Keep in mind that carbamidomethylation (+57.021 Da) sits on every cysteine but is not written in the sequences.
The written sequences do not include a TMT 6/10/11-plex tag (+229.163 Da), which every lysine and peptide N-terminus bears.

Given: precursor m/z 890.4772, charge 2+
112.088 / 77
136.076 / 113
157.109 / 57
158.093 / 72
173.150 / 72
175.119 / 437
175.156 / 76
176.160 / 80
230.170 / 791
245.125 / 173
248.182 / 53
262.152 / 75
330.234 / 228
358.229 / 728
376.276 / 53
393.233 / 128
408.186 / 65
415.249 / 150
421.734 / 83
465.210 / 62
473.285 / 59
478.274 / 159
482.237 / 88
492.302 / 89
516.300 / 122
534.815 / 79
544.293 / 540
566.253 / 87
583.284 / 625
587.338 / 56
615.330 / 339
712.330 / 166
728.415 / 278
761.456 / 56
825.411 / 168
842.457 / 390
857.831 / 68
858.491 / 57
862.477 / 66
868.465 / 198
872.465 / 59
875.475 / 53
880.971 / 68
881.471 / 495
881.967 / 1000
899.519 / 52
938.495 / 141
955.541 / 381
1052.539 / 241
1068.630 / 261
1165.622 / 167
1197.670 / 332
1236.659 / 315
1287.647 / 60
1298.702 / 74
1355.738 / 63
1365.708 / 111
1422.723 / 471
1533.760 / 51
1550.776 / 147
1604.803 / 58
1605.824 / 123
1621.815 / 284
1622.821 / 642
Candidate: QGEALNLLETGYSR
Estimated probability: 99%
Other candidates: none close
Mods: only the fixed ones
Molecular formula: C74[13C]4H127N20[15N]O26
Calculated mass: 1778.9366 Da
Intensity explained: 77%
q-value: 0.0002
Source protein: Extracellular matrix protein 1 (Ecm1, Q62894)
Taxon: Rattus norvegicus
Fragment assignments:
112.088 / 77 imm. R-17
136.076 / 113 imm. Y
157.109 / 57 y1-18
158.093 / 72 y1-17
173.150 / 72 none
175.119 / 437 y1
175.156 / 76 none
176.160 / 80 none
230.170 / 791 tag ion
245.125 / 173 y2-17
248.182 / 53 none
262.152 / 75 y2
330.234 / 228 a1
358.229 / 728 b1
376.276 / 53 none
393.233 / 128 none
408.186 / 65 y3-17
415.249 / 150 b2
421.734 / 83 none
465.210 / 62 y4-17
473.285 / 59 none
478.274 / 159 none
482.237 / 88 y4
492.302 / 89 none
516.300 / 122 a3
534.815 / 79 none
544.293 / 540 b3
566.253 / 87 y5-17
583.284 / 625 y5
587.338 / 56 a4
615.330 / 339 b4
712.330 / 166 y6
728.415 / 278 b5
761.456 / 56 none
825.411 / 168 y7
842.457 / 390 b6
857.831 / 68 none
858.491 / 57 none
862.477 / 66 none
868.465 / 198 none
872.465 / 59 none
875.475 / 53 none
880.971 / 68 none
881.471 / 495 parent-18^2
881.967 / 1000 parent-17^2
899.519 / 52 none
938.495 / 141 y8
955.541 / 381 b7
1052.539 / 241 y9
1068.630 / 261 b8
1165.622 / 167 y10
1197.670 / 332 b9
1236.659 / 315 y11
1287.647 / 60 none
1298.702 / 74 none
1355.738 / 63 b11
1365.708 / 111 y12
1422.723 / 471 y13
1533.760 / 51 none
1550.776 / 147 none
1604.803 / 58 none
1605.824 / 123 b13
1621.815 / 284 none
1622.821 / 642 none

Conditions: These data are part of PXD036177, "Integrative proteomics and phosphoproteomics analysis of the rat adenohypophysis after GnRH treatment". The sample comes from Rattus norvegicus. Conditions of this sample: material: adenohypophysis; multiplexed conditions: negative control and GnRH (gonadorelin) treated. The digest was prepared with trypsin. MS2 spectra: HCD, acquired on Q Exactive HF.